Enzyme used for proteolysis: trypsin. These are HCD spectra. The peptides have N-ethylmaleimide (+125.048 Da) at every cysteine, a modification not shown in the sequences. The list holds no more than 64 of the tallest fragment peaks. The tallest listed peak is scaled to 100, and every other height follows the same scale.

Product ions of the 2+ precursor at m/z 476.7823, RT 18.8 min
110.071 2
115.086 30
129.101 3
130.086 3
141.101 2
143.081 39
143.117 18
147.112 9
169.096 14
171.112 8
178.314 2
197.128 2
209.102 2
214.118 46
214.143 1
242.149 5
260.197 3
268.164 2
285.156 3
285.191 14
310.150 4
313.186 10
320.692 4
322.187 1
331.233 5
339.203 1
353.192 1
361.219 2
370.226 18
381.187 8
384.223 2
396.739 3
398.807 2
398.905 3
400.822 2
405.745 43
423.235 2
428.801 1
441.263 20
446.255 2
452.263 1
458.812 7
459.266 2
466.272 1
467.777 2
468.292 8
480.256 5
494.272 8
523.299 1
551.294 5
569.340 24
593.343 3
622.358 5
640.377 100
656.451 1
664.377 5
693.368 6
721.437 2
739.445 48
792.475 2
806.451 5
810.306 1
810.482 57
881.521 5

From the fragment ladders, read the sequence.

A precursor at m/z 476.7823 with charge 2+ means a neutral mass of 951.550 Da.

y ions in order from the C-terminus, measured from water plus a proton (19.018):
y1 147.112: +128.094 = K
y2 260.197: +113.085 = L/I
y3 331.233: +71.036 = A
y4 468.292: +137.059 = H
y5 569.340: +101.048 = T
y6 640.377: +71.037 = A
y7 739.445: +99.068 = V
y8 810.482: +71.037 = A
y9 881.521: +71.039 = A
Beyond the last y ion, up to the whole peptide (MH+): 71.04 = A

b ions, from the N-terminus, starting at a proton (1.007):
b2 143.081: +142.074 = possibly A + A
b3 214.118: +71.037 = A
b4 313.186: +99.068 = V
b5 384.223: +71.037 = A
b ion 693.368: +309.145 = a gap of unknown composition
b ion 806.451: +113.083 = L/I
Whole peptide (MH+, less water) minus the last b ion: 128.10 = K

We match the spectrum to AAAVATHALK, calculated mass 951.550 Da. Note that the steps do not separate L from I.

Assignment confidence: high, 99%
Labelled peaks:
110.071 → immonium H
115.086 → a2+
129.101 → y1-H2O+
130.086 → y1-NH3+
143.081 → b2+
143.117 → internal-AV-CO
147.112 → y1+
171.112 → internal-AV
209.102 → internal-HA
214.118 → b3+
242.149 → internal-AAV
260.197 → y2+
285.191 → a4+
310.150 → internal-ATH
313.186 → b4+
320.692 → y6++
322.187 → internal-HAL
331.233 → y3+
361.219 → y7-H2O++
370.226 → y7++
381.187 → internal-ATHA
384.223 → b5+
396.739 → y8-H2O++
405.745 → y8++
423.235 → internal-THAL
441.263 → y9++
467.777 → precursor-H2O++
468.292 → y4+
569.340 → y5+
640.377 → y6+
693.368 → b8+
721.437 → y7-H2O+
739.445 → y7+
792.475 → y8-H2O+
806.451 → b9+
810.482 → y8+
881.521 → y9+